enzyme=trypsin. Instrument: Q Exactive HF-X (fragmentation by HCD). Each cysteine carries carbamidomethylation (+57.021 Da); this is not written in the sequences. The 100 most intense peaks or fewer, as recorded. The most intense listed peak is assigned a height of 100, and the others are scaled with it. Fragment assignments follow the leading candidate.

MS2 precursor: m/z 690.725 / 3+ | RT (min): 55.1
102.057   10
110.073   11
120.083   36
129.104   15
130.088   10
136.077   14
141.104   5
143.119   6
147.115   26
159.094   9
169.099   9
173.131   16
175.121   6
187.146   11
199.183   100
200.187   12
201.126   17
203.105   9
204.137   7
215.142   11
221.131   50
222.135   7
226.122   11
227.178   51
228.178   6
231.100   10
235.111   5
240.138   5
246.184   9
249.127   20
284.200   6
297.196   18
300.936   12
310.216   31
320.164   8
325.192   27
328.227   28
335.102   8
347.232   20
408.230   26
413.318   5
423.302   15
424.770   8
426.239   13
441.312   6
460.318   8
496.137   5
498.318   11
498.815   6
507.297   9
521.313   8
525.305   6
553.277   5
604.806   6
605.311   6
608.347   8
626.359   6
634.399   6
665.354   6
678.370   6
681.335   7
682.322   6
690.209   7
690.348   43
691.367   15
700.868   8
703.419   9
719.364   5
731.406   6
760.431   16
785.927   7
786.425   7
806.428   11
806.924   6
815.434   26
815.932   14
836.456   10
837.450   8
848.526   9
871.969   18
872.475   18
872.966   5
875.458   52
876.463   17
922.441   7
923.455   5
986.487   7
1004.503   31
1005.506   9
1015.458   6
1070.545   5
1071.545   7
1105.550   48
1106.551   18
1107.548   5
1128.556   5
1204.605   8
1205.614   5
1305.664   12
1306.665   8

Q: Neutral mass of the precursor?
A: 2069.153 Da, the result of (m/z minus 1.00728) times 3.

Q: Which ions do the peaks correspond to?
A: 102.06 -> Imm-E, 129.10 -> y_1-H2O, 130.09 -> y_1-NH3, 141.10 -> internal PA-CO, 147.12 -> y_1, 169.10 -> internal PA, 173.13 -> internal VT-CO, 187.15 -> internal IT-CO, 199.18 -> a_2, 200.19 -> a_2 13C, 201.13 -> internal VT, 203.11 -> internal TE-CO, 215.14 -> internal IT, 226.12 -> internal PAG, 227.18 -> b_2, 231.10 -> internal TE, 246.18 -> y_2, 310.22 -> b_3-H2O, 325.19 -> internal PAGV, 328.23 -> b_3, 347.23 -> y_3, 413.32 -> a_4, 423.30 -> b_4-H2O, 426.24 -> internal PAGVT, 441.31 -> b_4, 460.32 -> y_4, 553.28 -> y_10²⁺, 760.43 -> y_7, 806.43 -> y_16-H2O²⁺, 806.92 -> y_16-H2O²⁺ 13C, 815.43 -> y_16²⁺, 815.93 -> y_16²⁺ 13C, 848.53 -> b_9-H2O, 871.97 -> y_17²⁺, 872.48 -> y_17²⁺ 13C, 875.46 -> y_8, 876.46 -> y_8 13C, 986.49 -> y_9-H2O, 1004.50 -> y_9, 1005.51 -> y_9 13C, 1105.55 -> y_10, 1106.55 -> y_10 13C, 1107.55 -> y_10 13C2, 1305.66 -> y_12, 1306.67 -> y_12 13C

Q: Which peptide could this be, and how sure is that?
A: IITIPAGVTVTEN[Deamidated]GNEITVK
Probability correct: 0.99

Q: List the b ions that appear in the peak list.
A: b2, b3 and b4.